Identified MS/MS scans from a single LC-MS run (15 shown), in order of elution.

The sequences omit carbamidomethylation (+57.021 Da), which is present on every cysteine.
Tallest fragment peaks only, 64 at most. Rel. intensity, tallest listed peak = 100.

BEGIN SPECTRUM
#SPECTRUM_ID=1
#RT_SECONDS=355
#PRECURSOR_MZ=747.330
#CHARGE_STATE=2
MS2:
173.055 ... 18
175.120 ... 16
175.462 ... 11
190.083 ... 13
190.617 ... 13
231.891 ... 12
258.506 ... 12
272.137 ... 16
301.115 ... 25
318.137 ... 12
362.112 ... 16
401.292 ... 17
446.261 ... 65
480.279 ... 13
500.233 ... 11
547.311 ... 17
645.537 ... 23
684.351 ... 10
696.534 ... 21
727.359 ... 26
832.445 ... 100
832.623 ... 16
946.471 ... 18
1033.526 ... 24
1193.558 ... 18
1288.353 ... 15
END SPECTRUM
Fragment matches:
| m/z | ion |
|---|---|
| 446.261 | y4 |
| 547.311 | y5 |
| 832.445 | y8 |
| 946.471 | y9 |
| 1033.526 | y10 |
| 1193.558 | y11 |
| 173.055 | b2 |
| 301.115 | b3 |
| 362.112 | internal-CSN |
Putative peptide: DGQCSNPSTTPTTK - confident, 99%
Chemical formula: C58H96N18O26S
Order taken from the database: D1-G2, P7-T9, P11-K14

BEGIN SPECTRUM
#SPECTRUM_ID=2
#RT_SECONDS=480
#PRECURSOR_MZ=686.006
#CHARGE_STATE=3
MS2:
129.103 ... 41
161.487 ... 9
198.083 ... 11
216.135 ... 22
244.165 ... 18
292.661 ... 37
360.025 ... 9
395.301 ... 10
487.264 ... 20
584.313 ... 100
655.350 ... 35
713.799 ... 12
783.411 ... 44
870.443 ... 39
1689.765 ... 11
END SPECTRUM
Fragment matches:
| m/z | ion |
|---|---|
| 487.264 | y4 |
| 584.313 | y5 |
| 292.661 | y5++ |
| 655.350 | y6 |
| 783.411 | y8 |
| 870.443 | y9 |
| 216.135 | b2 |
Putative peptide: SKPSPNSSVSSQSGAAPPQSR - fairly confident, 90%
Chemical formula: C83H138N28O33
Order taken from the database: S1-K2, P3-Q12, G14-A15, P18-R21

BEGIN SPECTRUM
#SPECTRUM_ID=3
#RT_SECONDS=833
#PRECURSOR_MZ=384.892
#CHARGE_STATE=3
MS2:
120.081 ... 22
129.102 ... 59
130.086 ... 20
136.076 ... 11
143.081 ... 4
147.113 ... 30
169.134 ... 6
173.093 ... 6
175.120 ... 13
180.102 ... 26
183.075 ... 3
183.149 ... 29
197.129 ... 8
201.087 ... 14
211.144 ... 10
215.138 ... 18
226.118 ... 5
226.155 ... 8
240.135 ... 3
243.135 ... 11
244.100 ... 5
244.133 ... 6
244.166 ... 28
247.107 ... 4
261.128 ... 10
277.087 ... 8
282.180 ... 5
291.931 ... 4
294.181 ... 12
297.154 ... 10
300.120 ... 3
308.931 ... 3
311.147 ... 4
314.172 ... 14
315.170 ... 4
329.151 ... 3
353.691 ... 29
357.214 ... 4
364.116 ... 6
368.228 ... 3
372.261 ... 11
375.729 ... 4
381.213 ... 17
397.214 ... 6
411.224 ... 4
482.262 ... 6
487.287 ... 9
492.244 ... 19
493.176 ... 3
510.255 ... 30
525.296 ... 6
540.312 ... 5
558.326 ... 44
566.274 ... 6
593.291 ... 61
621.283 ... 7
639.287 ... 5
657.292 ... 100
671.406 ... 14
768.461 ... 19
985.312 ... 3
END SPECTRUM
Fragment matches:
| m/z | ion |
|---|---|
| 147.113 | y1 |
| 244.166 | y2 |
| 372.261 | y3 |
| 671.406 | y6 |
| 768.461 | y7 |
| 243.135 | b2 |
| 314.172 | b3 |
| 482.262 | b5 |
| 129.102 | y1-H2O |
| 130.086 | y1-NH3 |
| 226.155 | y2-H2O |
| 375.729 | y7-H2O++ |
| 215.138 | a2 |
| 240.135 | internal-AAP |
Putative peptide: IEAAPVAEKPK - confident, 99%
Chemical formula: C52H89N13O16
Order taken from the database: I1-E2, V6-E8

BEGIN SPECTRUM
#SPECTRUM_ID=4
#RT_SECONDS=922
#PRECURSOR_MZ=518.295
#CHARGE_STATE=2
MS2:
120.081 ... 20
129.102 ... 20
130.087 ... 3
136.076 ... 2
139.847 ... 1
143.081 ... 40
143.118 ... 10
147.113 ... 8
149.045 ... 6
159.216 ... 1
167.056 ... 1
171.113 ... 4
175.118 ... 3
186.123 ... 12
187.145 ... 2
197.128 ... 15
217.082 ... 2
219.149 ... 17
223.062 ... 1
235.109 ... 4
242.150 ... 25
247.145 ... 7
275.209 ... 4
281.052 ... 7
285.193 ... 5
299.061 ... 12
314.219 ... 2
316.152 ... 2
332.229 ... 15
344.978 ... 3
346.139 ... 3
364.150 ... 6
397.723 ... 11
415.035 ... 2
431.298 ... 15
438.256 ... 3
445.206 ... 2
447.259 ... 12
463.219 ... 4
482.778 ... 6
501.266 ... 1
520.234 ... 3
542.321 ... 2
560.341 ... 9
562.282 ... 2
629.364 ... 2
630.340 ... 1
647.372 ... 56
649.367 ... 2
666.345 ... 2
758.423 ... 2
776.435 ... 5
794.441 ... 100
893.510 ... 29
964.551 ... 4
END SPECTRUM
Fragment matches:
| m/z | ion |
|---|---|
| 147.113 | y1 |
| 275.209 | y2 |
| 332.229 | y3 |
| 431.298 | y4 |
| 560.341 | y5 |
| 647.372 | y6 |
| 794.441 | y7 |
| 397.723 | y7++ |
| 893.510 | y8 |
| 447.259 | y8++ |
| 964.551 | y9 |
| 482.778 | y9++ |
| 143.081 | b2 |
| 242.150 | b3 |
| 129.102 | y1-H2O |
| 130.087 | y1-NH3 |
| 314.219 | y3-H2O |
| 629.364 | y6-H2O |
| 630.340 | y6-NH3 |
| 776.435 | y7-H2O |
| 438.256 | y8-H2O++ |
| 143.118 | internal-AV-CO |
| 171.113 | internal-AV |
| 186.123 | internal-GK |
| 217.082 | internal-SE |
| 219.149 | internal-VF-CO |
| 235.109 | internal-FS |
| 247.145 | internal-VF |
| 285.193 | internal-VGK |
| 316.152 | internal-SEV |
| 346.139 | internal-FSE-H2O |
| 364.150 | internal-FSE |
| 463.219 | internal-VFSE |
| 120.081 | immonium F |
Putative peptide: AAVFSEVGKK - confident, 99%
Chemical formula: C47H78N12O14
Order taken from the database: none

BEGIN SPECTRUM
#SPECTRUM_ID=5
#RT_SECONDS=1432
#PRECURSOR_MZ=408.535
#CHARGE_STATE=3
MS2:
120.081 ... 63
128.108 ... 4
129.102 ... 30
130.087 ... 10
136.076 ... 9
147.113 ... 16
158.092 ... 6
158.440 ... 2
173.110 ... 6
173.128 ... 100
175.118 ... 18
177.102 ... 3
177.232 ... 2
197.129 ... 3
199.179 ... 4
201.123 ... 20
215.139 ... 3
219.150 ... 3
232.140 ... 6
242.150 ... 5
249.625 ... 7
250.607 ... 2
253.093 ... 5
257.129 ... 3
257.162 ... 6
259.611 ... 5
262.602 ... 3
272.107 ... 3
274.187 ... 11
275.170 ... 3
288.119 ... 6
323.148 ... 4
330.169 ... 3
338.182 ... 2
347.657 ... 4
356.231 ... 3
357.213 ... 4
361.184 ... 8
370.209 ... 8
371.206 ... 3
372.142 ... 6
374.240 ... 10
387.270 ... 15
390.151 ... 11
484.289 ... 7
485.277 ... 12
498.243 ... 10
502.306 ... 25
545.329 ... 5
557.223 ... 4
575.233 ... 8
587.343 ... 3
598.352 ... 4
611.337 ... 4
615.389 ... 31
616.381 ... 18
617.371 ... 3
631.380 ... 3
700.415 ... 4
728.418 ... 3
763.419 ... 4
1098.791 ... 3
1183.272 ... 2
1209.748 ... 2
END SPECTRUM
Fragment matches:
| m/z | ion |
|---|---|
| 175.118 | y1 |
| 274.187 | y2 |
| 387.270 | y3 |
| 502.306 | y4 |
| 763.419 | y7 |
| 253.093 | b2 |
| 390.151 | b3 |
| 259.611 | b5++ |
| 575.233 | b6 |
| 288.119 | b6++ |
| 158.092 | y1-NH3 |
| 257.162 | y2-NH3 |
| 484.289 | y4-H2O |
| 485.277 | y4-NH3 |
| 372.142 | b3-H2O |
| 250.607 | b5-H2O++ |
| 557.223 | b6-H2O |
| 323.148 | internal-HAGG |
| 120.081 | immonium F |
Putative peptide: DHHAGGFDIVR - confident, 99%
Chemical formula: C53H78N18O16
Order taken from the database: D1-H2

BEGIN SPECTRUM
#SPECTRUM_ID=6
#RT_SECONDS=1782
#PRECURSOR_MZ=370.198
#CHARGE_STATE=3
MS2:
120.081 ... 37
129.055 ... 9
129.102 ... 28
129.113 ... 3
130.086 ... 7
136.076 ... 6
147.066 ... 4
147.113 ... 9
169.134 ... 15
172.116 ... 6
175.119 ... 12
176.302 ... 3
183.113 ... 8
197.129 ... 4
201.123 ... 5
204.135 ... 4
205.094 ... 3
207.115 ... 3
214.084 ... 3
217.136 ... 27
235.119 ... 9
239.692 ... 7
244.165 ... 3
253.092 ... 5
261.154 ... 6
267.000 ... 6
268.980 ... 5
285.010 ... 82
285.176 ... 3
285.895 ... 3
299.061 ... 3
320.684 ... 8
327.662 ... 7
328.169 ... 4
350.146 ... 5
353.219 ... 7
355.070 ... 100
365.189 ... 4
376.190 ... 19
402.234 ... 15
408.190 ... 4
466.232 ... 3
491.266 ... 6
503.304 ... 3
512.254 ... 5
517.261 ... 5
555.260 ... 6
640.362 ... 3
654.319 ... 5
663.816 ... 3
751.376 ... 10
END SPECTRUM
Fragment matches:
| m/z | ion |
|---|---|
| 147.113 | y1 |
| 204.135 | y2 |
| 402.234 | y4 |
| 517.261 | y5 |
| 654.319 | y6 |
| 327.662 | y6++ |
| 751.376 | y7 |
| 376.190 | y7++ |
| 129.102 | y1-H2O |
| 130.086 | y1-NH3 |
| 217.136 | a2 |
Putative peptide: IMLPHDPTGK - confident, 99%
Chemical formula: C49H81N13O14S
Order taken from the database: I1-L3, P7-T8

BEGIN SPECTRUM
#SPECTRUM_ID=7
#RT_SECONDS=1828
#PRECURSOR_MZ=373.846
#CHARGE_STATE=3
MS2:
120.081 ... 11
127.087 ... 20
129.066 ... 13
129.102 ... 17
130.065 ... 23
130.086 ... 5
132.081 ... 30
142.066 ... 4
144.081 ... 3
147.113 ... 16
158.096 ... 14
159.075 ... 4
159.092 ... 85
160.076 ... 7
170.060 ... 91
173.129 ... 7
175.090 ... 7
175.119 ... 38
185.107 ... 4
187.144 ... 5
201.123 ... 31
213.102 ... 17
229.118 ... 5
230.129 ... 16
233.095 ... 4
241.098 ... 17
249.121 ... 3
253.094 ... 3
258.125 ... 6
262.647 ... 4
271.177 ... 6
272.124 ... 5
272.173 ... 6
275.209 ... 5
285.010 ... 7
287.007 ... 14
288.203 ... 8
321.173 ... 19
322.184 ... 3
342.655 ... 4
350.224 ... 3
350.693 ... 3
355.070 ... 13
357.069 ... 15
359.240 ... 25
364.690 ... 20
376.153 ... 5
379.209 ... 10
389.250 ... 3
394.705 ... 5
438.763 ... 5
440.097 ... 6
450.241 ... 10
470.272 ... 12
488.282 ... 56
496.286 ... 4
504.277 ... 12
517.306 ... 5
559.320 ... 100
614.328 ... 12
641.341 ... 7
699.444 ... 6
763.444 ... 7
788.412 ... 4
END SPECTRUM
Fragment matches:
| m/z | ion |
|---|---|
| 175.119 | y1 |
| 288.203 | y2 |
| 389.250 | y3 |
| 504.277 | y4 |
| 641.341 | y5 |
| 321.173 | y5++ |
| 788.412 | y6 |
| 394.705 | y6++ |
| 158.096 | y1-NH3 |
| 271.177 | y2-NH3 |
| 175.090 | a2 |
| 120.081 | immonium F |
Putative peptide: AMEFHDTLR - fairly confident, 90%
Chemical formula: C48H74N14O15S
Order taken from the database: A1-E3

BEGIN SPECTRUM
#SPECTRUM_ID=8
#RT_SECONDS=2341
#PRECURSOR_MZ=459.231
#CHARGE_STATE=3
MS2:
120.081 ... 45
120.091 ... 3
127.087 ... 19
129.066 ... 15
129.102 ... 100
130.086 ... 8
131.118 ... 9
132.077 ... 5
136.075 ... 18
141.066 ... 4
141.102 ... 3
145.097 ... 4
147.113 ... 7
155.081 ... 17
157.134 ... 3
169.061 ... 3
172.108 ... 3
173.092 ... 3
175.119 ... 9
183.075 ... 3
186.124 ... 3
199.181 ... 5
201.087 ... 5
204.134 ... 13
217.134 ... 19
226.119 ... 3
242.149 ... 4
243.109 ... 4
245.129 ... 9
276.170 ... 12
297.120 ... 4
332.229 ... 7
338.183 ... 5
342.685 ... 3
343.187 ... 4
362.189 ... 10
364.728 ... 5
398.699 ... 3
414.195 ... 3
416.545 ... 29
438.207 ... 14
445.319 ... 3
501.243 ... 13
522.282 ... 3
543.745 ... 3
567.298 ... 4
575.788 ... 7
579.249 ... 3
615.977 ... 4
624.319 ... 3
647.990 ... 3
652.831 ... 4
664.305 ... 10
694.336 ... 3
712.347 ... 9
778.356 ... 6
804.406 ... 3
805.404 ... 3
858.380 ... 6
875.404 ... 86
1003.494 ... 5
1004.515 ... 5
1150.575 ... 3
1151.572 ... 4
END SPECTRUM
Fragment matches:
| m/z | ion |
|---|---|
| 338.183 | y2 |
| 501.243 | y3 |
| 664.305 | y4 |
| 778.356 | y5 |
| 875.404 | y6 |
| 438.207 | y6++ |
| 1003.494 | y7 |
| 1150.575 | y8 |
| 575.788 | y8++ |
| 624.319 | y9++ |
| 416.545 | y9+++ |
| 652.831 | y10++ |
| 129.066 | b2 |
| 226.119 | b3 |
| 858.380 | y6-NH3 |
| 694.336 | internal-PNYYR |
| 120.081 | immonium F |
| 136.075 | immonium Y |
| 1151.572 | y8 iso1 |
Putative peptide: AGPFKPNYYRY - confident, 99%
Chemical formula: C67H90N16O16
Order taken from the database: R10-Y11

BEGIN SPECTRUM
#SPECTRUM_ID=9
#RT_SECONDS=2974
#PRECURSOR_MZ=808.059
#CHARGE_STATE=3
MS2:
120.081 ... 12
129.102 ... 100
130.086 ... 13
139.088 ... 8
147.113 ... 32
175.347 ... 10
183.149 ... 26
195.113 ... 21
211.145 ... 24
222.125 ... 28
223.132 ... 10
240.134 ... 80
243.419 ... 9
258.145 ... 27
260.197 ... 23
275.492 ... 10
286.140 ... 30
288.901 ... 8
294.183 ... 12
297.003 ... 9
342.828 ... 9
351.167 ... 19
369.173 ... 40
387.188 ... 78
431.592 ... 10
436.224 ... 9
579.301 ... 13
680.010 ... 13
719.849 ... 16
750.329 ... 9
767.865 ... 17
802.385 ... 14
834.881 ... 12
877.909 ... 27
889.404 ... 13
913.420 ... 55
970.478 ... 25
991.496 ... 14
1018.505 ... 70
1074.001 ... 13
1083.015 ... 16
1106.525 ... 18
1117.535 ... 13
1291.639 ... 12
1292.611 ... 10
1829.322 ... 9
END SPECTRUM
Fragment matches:
| m/z | ion |
|---|---|
| 147.113 | y1 |
| 260.197 | y2 |
| 991.496 | y9 |
| 1106.525 | y10 |
| 1291.639 | y12 |
| 877.909 | y17++ |
| 913.420 | y18++ |
| 1018.505 | y20++ |
| 1083.015 | y21++ |
| 258.145 | b2 |
| 387.188 | b3 |
| 129.102 | y1-H2O |
| 130.086 | y1-NH3 |
| 240.134 | b2-H2O |
| 369.173 | b3-H2O |
| 802.385 | p-NH3+++ |
| 183.149 | internal-PI-CO |
| 211.145 | internal-PI |
| 120.081 | immonium F |
Putative peptide: EKEPIASGGDFGKDEDSSEALLK - fairly confident, 90%
Chemical formula: C103H164N26O41
Order taken from the database: E1-K2, P4-I5, S7-F11, G12-K13, E15-L21

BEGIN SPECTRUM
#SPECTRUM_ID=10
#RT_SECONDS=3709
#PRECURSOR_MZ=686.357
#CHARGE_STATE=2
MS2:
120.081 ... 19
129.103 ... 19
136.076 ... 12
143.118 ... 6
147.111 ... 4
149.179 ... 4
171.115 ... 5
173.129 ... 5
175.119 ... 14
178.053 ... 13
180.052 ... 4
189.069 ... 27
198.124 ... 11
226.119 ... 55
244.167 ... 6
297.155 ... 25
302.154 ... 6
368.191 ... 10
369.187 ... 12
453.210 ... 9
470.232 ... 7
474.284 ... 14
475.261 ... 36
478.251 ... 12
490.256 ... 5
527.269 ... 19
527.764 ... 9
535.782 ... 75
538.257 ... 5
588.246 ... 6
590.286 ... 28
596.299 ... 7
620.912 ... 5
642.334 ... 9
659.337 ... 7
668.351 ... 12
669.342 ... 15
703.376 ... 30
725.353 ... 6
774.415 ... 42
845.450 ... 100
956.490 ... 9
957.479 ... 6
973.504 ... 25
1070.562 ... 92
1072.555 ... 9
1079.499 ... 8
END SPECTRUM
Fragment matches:
| m/z | ion |
|---|---|
| 175.119 | y1 |
| 475.261 | y4 |
| 590.286 | y5 |
| 703.376 | y6 |
| 774.415 | y7 |
| 845.450 | y8 |
| 973.504 | y9 |
| 1070.562 | y10 |
| 535.782 | y10++ |
| 189.069 | b2 |
| 302.154 | b3 |
| 527.269 | b5 |
| 669.342 | b7 |
| 956.490 | y9-NH3 |
| 478.251 | y9-H2O++ |
| 198.124 | internal-PQ-CO |
| 226.119 | internal-PQ |
| 297.155 | internal-PQA |
| 368.191 | internal-PQAA |
Putative peptide: MGIPQAAIDSVNR - confident, 99%
Chemical formula: C57H98N18O19S
Order taken from the database: M1-G2, S10-N12

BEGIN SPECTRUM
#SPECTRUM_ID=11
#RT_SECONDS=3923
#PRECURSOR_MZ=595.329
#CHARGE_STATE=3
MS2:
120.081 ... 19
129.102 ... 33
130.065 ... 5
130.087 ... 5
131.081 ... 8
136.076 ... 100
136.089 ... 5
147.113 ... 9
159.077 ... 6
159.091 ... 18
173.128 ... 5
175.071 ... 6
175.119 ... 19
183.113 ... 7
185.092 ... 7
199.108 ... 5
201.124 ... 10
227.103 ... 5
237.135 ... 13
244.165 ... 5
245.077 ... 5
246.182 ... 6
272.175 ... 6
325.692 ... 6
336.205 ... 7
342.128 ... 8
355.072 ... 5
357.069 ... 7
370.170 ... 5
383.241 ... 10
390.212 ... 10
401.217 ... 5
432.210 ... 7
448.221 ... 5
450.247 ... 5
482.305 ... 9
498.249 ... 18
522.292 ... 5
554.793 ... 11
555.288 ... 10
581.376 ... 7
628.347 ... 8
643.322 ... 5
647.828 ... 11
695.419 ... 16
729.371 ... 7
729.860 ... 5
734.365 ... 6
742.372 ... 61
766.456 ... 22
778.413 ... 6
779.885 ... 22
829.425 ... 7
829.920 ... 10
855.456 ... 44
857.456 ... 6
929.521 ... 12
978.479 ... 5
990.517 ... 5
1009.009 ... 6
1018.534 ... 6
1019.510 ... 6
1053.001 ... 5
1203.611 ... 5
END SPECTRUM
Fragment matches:
| m/z | ion |
|---|---|
| 147.113 | y1 |
| 246.182 | y2 |
| 383.241 | y3 |
| 482.305 | y4 |
| 581.376 | y5 |
| 695.419 | y6 |
| 766.456 | y7 |
| 929.521 | y8 |
| 742.372 | b6 |
| 855.456 | b7 |
| 1203.611 | b10 |
| 129.102 | y1-H2O |
| 130.087 | y1-NH3 |
| 643.322 | b11-NH3++ |
| 237.135 | internal-VH |
| 245.077 | internal-DE |
| 336.205 | internal-VVH |
| 448.221 | internal-YANV |
| 450.247 | internal-NVVH |
| 136.076 | immonium Y |
Putative peptide: LRDELDLYANVVHVK - confident, 99%
Chemical formula: C80H130N22O24
Order taken from the database: L1-D6

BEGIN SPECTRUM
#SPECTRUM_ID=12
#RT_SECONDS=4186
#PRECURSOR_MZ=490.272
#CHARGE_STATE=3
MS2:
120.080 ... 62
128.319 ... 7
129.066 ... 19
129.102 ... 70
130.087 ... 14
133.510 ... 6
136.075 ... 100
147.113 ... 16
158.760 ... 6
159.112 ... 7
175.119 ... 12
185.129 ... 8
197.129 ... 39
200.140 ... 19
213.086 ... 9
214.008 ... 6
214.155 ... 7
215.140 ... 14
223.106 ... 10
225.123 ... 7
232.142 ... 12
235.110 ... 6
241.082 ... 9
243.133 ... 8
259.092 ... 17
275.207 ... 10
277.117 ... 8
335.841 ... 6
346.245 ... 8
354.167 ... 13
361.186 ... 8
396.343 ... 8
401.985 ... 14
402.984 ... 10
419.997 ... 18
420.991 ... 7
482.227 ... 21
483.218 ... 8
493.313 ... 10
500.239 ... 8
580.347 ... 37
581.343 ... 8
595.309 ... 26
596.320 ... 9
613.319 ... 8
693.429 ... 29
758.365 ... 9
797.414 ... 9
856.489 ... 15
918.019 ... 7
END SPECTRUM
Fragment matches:
| m/z | ion |
|---|---|
| 147.113 | y1 |
| 275.207 | y2 |
| 346.245 | y3 |
| 493.313 | y4 |
| 580.347 | y5 |
| 693.429 | y6 |
| 856.489 | y7 |
| 500.239 | b4 |
| 613.319 | b5 |
| 129.102 | y1-H2O |
| 130.087 | y1-NH3 |
| 225.123 | b2-NH3 |
| 354.167 | b3-NH3 |
| 482.227 | b4-H2O |
| 595.309 | b5-H2O |
| 758.365 | b6-H2O |
| 214.155 | a2 |
| 200.140 | internal-AK |
| 215.140 | internal-IE-CO |
| 241.082 | internal-EE-H2O |
| 243.133 | internal-IE |
| 259.092 | internal-EE |
| 120.080 | immonium F |
| 136.075 | immonium Y |
Putative peptide: QIEELYLSFAKK - confident, 99%
Chemical formula: C69H109N15O20
Order taken from the database: Q1-E4

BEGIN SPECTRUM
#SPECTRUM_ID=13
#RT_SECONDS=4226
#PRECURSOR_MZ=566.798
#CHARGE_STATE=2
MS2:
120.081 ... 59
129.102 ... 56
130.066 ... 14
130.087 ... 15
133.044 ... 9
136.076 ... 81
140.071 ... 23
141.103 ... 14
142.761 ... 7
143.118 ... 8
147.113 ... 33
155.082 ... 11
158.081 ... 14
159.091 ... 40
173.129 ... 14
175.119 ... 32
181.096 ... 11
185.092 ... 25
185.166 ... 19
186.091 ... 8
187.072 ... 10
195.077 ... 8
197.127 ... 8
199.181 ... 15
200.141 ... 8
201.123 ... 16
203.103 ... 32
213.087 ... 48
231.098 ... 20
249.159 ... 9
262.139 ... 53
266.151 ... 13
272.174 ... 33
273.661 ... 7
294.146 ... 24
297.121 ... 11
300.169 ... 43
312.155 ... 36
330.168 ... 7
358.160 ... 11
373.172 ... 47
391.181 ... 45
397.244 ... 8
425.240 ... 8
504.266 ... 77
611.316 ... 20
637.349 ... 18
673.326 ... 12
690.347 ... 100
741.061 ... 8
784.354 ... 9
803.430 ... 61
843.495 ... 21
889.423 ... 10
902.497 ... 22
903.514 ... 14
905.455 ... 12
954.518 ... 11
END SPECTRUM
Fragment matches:
| m/z | ion |
|---|---|
| 147.113 | y1 |
| 262.139 | y2 |
| 391.181 | y3 |
| 504.266 | y4 |
| 690.347 | y5 |
| 803.430 | y6 |
| 902.497 | y7 |
| 231.098 | b2 |
| 330.168 | b3 |
| 129.102 | y1-H2O |
| 130.087 | y1-NH3 |
| 373.172 | y3-H2O |
| 673.326 | y5-NH3 |
| 213.087 | b2-H2O |
| 312.155 | b3-H2O |
| 425.240 | b4-H2O |
| 611.316 | b5-H2O |
| 203.103 | a2 |
| 173.129 | internal-TV-CO |
| 201.123 | internal-TV |
| 272.174 | internal-LW-CO |
| 300.169 | internal-LW |
| 358.160 | internal-IED |
| 159.091 | immonium W |
Putative peptide: ETVLWIEDK - confident, 99%
Chemical formula: C52H81N11O17
Order taken from the database: E1-T2

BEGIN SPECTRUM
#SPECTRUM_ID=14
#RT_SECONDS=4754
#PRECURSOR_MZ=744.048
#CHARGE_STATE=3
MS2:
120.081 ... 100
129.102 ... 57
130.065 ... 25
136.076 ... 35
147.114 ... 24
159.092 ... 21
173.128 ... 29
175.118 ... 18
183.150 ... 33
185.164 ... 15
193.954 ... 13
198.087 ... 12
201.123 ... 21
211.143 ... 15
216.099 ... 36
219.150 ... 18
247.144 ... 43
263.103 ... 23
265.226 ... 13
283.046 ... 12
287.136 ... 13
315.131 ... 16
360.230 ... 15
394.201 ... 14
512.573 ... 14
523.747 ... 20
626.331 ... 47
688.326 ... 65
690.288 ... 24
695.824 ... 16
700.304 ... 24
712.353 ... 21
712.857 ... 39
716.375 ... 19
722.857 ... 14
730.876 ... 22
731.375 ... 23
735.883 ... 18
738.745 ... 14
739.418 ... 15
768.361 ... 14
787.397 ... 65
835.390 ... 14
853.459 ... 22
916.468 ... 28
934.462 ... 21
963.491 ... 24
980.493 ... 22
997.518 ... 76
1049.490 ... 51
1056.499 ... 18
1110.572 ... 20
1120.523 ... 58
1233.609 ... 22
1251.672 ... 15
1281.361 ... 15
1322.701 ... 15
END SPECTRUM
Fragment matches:
| m/z | ion |
|---|---|
| 175.118 | y1 |
| 626.331 | y5 |
| 739.418 | y6 |
| 853.459 | y7 |
| 997.518 | y9 |
| 688.326 | b6 |
| 787.397 | b7 |
| 394.201 | b7++ |
| 934.462 | b8 |
| 1049.490 | b9 |
| 1120.523 | b10 |
| 1233.609 | b11 |
| 980.493 | y9-NH3 |
| 173.128 | internal-SI-CO |
| 201.123 | internal-SI |
| 219.150 | internal-VF-CO |
| 247.144 | internal-VF |
| 263.103 | internal-FD |
| 120.081 | immonium F |
Putative peptide: RTDSIDVFDALGSNITVNHR - confident, 99%
Chemical formula: C94H152N30O33
Order taken from the database: R1-D6, G12-S13, T16-H19

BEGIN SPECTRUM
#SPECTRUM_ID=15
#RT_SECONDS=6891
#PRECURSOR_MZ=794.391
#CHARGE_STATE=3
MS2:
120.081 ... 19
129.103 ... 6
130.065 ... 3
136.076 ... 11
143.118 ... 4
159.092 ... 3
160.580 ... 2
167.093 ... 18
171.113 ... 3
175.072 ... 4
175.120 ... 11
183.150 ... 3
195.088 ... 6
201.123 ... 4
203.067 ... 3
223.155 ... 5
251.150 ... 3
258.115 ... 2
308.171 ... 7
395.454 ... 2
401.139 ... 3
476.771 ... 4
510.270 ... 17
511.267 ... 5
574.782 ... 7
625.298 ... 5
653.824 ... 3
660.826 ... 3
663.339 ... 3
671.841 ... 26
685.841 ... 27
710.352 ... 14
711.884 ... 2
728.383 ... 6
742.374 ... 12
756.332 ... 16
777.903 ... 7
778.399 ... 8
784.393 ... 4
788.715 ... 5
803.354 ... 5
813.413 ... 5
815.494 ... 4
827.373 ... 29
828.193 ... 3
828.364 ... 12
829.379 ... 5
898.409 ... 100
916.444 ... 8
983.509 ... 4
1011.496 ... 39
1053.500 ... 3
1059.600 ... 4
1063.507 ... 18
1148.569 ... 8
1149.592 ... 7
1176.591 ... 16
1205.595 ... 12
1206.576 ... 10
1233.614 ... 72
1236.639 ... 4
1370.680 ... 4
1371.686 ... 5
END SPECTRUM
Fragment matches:
| m/z | ion |
|---|---|
| 175.120 | y1 |
| 756.332 | y6 |
| 827.373 | y7 |
| 898.409 | y8 |
| 1011.496 | y9 |
| 574.782 | y10++ |
| 203.067 | b2 |
| 803.354 | b7 |
| 916.444 | b8 |
| 1063.507 | b9 |
| 1176.591 | b10 |
| 1233.614 | b11 |
| 1370.680 | b12 |
| 685.841 | b12++ |
| 777.903 | b14++ |
| 813.413 | b15++ |
| 175.072 | a2 |
| 788.715 | p-NH3+++ |
| 143.118 | internal-IG-CO |
| 167.093 | internal-GH-CO |
| 171.113 | internal-IG |
| 195.088 | internal-GH |
| 223.155 | internal-HI-CO |
| 251.150 | internal-HI |
| 308.171 | internal-IGH |
| 120.081 | immonium F |
| 778.399 | b14++ iso1 |
| 1371.686 | b12 iso1 |
Putative peptide: DSTDLRDLFIGHIAAM[+15.9949]DTFAR - confident, 99%
Chemical formula: C103H161N29O34S
Order taken from the database: D1-S2, T3-D7, M16-A20

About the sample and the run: Proteins were digested with trypsin. Data acquired on Q Exactive HF.